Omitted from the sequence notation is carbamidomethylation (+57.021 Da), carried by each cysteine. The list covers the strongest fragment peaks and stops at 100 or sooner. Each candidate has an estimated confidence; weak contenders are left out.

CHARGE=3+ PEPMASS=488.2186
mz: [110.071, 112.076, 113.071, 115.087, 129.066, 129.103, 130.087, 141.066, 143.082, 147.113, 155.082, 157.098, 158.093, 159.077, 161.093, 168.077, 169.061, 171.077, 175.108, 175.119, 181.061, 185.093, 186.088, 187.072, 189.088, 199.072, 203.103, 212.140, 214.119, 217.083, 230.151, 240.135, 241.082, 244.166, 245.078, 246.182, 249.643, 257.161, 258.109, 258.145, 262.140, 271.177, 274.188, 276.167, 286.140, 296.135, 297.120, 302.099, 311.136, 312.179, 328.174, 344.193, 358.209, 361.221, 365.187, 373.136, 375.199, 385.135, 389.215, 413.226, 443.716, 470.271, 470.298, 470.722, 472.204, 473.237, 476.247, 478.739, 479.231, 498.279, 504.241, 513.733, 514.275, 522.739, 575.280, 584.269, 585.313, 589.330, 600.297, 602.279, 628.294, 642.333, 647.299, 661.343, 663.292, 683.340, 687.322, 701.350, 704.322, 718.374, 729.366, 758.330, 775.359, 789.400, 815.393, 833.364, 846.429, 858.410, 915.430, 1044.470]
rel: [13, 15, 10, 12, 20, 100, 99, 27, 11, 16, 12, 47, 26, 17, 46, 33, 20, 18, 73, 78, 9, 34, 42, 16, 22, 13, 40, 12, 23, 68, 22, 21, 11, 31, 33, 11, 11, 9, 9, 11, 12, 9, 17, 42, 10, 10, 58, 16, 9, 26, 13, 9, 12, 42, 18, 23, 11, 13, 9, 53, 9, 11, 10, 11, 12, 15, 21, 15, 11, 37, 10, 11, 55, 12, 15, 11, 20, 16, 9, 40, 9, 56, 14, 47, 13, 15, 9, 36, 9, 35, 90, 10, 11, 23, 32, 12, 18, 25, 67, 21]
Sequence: TTTDEGESGSHSVR
P(correct): 99%
Chemical formula: C56H91N19O27
Calculated mass: 1461.6332 Da
Backbone bonds with an ion: 11 of 13
Source protein: Microtubule-associated protein 2 (MAP2, P11137)
Protein positions: 1297-1310
Taxon: Homo sapiens
Precursor neutral mass: 1461.634 Da
Matched peaks: immonium H 110.071; y1-NH3 158.093; a2 175.108; y1 175.119; b2-H2O 185.093; b2 203.103; y4++ 249.643; y2-NH3 257.161; y2 274.188; b3-H2O 286.140; internal DEG 302.099; y3-NH3 344.193; y3 361.221; y7++ 365.187; y4 498.279; y10-H2O++ 513.733; y10++ 522.739; y5 585.313; y6 642.333; y7 729.366; y8 858.410; y9 915.430; y10 1044.470

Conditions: Species of origin: Homo sapiens. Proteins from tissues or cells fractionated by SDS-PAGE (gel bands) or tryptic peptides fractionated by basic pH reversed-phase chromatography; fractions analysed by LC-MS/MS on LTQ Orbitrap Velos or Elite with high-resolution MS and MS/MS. Fragmentation technique: HCD.